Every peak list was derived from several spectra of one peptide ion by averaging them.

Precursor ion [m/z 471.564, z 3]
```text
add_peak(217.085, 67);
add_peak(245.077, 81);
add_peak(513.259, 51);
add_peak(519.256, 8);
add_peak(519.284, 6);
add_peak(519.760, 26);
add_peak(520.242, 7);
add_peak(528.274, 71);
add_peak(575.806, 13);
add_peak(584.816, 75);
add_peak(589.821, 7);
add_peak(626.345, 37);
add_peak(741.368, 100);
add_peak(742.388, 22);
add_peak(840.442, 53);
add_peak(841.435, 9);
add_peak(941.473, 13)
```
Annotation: [(513.259, "y(4)"), (626.345, "y(5)"), (741.368, "y(6)"), (840.442, "y(7)"), (941.473, "y(8)"), (528.274, "y(9)++"), (584.816, "y(10)++"), (245.077, "b(2)"), (519.256, "y(9)-H2O++"), (519.760, "y(9)-NH3++"), (575.806, "y(10)-H2O++"), (217.085, "a(2)"), (841.435, "y(7) isotope")]
Assignment: DEINTVDLSHNR, confident, 99%
Modifications: none; Formula: C57H93N19O23; Share of listed intensity explained: 94%; Stretches of unproven order: D1-E2, S9-R12

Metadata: The sample was taken from Zea mays. Fragmentation method: CID.